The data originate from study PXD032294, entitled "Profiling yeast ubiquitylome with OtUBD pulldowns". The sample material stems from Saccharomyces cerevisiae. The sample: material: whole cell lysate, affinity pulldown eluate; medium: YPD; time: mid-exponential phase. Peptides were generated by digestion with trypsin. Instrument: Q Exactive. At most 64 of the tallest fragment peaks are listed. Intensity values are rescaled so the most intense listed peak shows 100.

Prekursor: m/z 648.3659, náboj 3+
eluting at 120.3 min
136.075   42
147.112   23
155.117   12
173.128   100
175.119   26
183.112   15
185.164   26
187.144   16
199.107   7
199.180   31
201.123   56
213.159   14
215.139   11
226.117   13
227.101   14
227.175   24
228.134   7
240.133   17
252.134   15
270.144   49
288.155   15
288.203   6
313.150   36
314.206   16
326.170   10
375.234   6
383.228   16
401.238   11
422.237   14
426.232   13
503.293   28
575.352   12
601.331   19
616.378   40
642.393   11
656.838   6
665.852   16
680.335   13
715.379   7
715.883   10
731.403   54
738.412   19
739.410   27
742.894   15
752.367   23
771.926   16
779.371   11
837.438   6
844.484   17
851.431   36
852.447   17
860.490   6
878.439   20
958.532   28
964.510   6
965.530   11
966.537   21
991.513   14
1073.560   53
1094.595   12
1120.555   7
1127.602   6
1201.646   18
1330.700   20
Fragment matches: {"y_1": 175.119, "y_2": 288.203, "y_4": 503.293, "y_5": 616.378, "y_6": 731.403, "y_7": 844.484, "y_8": 958.532, "y_9": 1073.560, "y_10": 1201.646, "y_10++": 601.331, "y_11": 1330.700, "y_11++": 665.852, "y_12++": 715.379, "y_13++": 771.926, "b_2": 201.123, "b_3": 288.155, "b_4": 401.238, "y_11-H2O++": 656.838, "b_2-H2O": 183.112, "b_3-H2O": 270.144, "b_4-H2O": 383.228, "a_2": 173.128, "internal LV-CO": 185.164, "internal TL-CO": 187.144, "internal LL-CO": 199.180, "internal LV": 213.159, "internal TL": 215.139, "internal LL": 227.175, "internal NL": 228.134, "internal SLL": 314.206, "y_12++ isotope": 715.883}
First choice: LSSLLVEKDNLDINTLR (confidence 0.99)
Molecular formula: C84H147N23O29
Theoretical neutral mass: 1942.0735 Da
Precursor error: +1.2 ppm
Explained intensity: 60%
Backbone bonds with an ion: 14 of 16
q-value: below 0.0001
Taxon: Saccharomyces cerevisiae
Measured neutral mass: 1942.076 Da
Order not shown by the fragments: L1-S2, N14-T15